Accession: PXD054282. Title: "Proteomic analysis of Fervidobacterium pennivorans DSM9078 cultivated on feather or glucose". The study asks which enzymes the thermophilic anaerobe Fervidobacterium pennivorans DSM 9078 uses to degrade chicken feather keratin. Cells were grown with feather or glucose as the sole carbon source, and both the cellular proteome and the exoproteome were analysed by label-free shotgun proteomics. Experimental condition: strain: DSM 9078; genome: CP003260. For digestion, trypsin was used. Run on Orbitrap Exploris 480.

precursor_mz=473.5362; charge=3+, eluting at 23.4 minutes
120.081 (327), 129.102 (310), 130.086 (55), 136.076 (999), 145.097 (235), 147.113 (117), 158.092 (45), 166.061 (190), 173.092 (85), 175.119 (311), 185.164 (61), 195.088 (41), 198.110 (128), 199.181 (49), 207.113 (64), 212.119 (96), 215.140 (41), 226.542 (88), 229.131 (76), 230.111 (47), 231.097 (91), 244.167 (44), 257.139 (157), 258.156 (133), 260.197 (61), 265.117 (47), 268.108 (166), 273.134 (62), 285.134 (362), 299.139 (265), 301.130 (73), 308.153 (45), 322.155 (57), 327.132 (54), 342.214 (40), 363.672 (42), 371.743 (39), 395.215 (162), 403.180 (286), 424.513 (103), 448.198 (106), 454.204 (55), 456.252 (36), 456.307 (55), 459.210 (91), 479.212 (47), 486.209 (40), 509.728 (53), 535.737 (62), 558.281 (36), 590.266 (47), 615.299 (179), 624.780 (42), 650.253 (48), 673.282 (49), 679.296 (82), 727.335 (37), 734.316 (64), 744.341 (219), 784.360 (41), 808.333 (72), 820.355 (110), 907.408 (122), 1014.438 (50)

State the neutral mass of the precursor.
1417.587 Da [(m/z − 1.00728) × 3].

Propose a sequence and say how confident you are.
FHYYEGYHM[Oxidation]R
Estimated probability: 99%

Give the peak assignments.
mz,ion
120.081,imm(F)
136.076,imm(Y)
158.092,y1-NH3
175.119,y1
198.110,y3-CH4SO(2+)
230.111,y3(2+)
257.139,a2
258.156,y2-CH4SO
285.134,b2
322.155,y2
395.215,y3-CH4SO
424.513,y9(3+)
448.198,b3
454.204,y7-CH4SO(2+)
459.210,y3
486.209,y7(2+)
558.281,y4-CH4SO
615.299,y5-CH4SO
679.296,y5
744.341,y6-CH4SO
808.333,y6
907.408,y7-CH4SO